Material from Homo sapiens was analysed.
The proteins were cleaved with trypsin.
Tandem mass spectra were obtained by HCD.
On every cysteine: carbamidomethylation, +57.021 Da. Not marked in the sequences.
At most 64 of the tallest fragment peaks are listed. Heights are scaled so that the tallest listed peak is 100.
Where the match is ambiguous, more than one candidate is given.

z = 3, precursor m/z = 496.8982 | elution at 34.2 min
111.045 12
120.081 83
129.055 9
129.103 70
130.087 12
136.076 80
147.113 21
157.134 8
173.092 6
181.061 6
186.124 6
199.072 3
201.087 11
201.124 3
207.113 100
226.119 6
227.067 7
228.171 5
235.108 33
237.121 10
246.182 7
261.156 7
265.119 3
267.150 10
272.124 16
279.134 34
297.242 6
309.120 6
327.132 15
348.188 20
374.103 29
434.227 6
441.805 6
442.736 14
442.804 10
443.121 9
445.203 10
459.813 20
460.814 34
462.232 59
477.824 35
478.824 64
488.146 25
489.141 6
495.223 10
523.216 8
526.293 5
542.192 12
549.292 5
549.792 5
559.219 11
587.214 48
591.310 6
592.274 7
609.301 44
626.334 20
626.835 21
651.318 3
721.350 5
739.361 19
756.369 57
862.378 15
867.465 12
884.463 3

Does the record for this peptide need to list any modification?
Yes. To report: oxidation on M3.

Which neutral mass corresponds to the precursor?
Computed: 1487.673 Da. Method: (m/z − 1.00728) × 3.

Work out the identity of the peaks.
120.081 (imm. F), 129.103 (y1-H2O), 130.087 (y1-NH3), 147.113 (y1), 227.067 (b2-H2O), 261.156 (y2), 348.188 (y3), 374.103 (b3-H2O), 434.227 (y7-NH3++), 442.736 (y7++), 445.203 (y4-NH3), 462.232 (y4), 488.146 (b4-H2O), 549.292 (y9++), 549.792 (y9++ iso1), 587.214 (b5-H2O), 592.274 (y5-NH3), 609.301 (y5), 756.369 (y6), 862.378 (b7-H2O), 884.463 (y7)

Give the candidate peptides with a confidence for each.
EDM[Oxidation]NVKFFNSNK
Assignment confidence: 99%
Close rivals: n/a

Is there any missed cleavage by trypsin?
1 left uncut: after K6.

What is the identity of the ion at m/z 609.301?
What appears at m/z 609.301 is y5, namely the last 5 residues (FNSNK), charge 1+.

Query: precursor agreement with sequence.
Error in ppm: +0.9 (calculated m/z 496.8978).